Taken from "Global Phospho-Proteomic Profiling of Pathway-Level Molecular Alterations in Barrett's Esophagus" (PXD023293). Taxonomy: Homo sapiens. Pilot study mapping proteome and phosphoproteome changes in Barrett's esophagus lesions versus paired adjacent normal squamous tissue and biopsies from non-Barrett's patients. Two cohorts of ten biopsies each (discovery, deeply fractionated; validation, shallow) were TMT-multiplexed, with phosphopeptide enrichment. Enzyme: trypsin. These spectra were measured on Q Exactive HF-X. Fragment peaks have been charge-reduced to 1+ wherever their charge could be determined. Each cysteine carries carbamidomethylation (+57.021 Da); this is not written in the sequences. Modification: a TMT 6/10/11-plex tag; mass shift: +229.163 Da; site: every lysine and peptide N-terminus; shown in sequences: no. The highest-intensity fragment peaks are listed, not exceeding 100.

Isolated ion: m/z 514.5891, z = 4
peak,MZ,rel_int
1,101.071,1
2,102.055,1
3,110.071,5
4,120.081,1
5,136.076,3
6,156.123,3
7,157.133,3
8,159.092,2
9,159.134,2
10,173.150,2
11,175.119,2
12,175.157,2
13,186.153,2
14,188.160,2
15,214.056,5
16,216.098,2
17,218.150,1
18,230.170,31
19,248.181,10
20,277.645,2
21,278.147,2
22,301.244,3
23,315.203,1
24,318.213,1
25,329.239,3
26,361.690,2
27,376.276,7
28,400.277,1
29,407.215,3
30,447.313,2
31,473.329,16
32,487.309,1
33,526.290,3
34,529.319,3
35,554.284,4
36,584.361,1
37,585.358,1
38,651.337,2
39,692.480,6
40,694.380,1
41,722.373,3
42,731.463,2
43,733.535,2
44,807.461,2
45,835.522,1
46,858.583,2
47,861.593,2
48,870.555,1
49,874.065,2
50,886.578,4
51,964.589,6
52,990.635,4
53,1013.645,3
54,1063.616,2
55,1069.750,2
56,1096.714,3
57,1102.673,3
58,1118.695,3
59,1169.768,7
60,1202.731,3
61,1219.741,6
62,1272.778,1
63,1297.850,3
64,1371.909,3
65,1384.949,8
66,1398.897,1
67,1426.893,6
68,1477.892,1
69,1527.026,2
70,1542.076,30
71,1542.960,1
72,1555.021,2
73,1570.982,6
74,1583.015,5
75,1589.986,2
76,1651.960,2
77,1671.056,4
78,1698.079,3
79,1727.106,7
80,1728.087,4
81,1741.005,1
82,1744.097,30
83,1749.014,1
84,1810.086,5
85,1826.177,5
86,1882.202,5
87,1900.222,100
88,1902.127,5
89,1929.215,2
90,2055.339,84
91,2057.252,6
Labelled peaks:
376.28  y1
473.33  y2
1169.77  y6
1527.03  y7
1727.11  y9
329.24  b1
400.28  b2
529.32  b3
886.58  b4
1096.71  b6
1583.02  b8
584.36  y3-H2O
301.24  a1
858.58  a4
1555.02  a8
2055.34  parent
102.06  immonium E
230.17  intact tag
Top hit: VAEKPLKEPK (0.90)
Elemental formula: C84[13C]16H171N17[15N]4O23; Matched intensity: 34%; Bonds covered: 7 of 9; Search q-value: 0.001; Termini: one end was not made by the enzyme